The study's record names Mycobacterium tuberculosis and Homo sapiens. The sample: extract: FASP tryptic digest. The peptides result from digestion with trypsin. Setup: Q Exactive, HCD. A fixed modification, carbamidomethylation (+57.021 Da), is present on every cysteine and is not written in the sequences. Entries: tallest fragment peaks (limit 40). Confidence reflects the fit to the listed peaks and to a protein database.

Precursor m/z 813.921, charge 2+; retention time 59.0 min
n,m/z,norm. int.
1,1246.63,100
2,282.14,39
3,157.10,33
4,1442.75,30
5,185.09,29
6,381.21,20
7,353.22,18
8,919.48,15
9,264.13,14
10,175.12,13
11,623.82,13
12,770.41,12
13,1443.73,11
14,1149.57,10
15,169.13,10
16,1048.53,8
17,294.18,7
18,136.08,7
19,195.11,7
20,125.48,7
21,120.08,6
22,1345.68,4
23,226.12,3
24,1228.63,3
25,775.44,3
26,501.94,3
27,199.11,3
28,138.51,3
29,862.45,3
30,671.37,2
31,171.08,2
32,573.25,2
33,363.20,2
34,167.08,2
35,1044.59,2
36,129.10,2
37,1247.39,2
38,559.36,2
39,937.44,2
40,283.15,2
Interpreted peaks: 175.12 y1, 559.36 y5, 775.44 y7, 919.48 y9, 1048.53 y10, 1149.57 y11, 1246.63 y12, 623.82 y12(2+), 1345.68 y13, 1442.75 y14, 770.41 y15(2+), 185.09 b2, 282.14 b3, 381.21 b4, 1228.63 y12-H2O, 167.08 b2-H2O, 264.13 b3-H2O, 363.20 b4-H2O, 157.10 a2, 353.22 a4, 195.11 int PP, 199.11 int PT, 294.18 int PPV
Rank 1: SPPVPTEGSESSLALR (99%)
Modifications: none; Elemental formula: C69H115N19O26; Theoretical neutral mass: 1625.8261 Da; Matched intensity: 85%; Cleavages seen: 10 of 15; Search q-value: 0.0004; Protein's organism: Homo sapiens; Cleavage: one end was not made by the enzyme